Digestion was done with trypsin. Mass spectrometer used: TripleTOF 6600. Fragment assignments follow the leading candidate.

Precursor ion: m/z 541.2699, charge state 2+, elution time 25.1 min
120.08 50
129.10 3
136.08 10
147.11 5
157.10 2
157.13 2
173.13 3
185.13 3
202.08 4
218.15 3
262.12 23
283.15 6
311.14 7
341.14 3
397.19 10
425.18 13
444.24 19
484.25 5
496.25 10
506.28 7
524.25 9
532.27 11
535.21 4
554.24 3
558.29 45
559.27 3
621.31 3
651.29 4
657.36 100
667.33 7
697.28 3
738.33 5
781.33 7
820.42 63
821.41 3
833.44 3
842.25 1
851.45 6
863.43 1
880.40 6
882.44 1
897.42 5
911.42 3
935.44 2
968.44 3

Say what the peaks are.
147.11	y1
218.15	y2
444.24	y4
558.29	y5
657.36	y6
820.42	y7
484.25	y8++
262.12	b3
425.18	b4
524.25	b5
935.44	b9
129.10	y1-H2O
496.25	a5
532.27	precursor-H2O++
341.14	internal-NPE
120.08	immonium F
136.08	immonium Y

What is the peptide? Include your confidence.
GGFYVNPEAK, 99%

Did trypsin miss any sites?
No, none.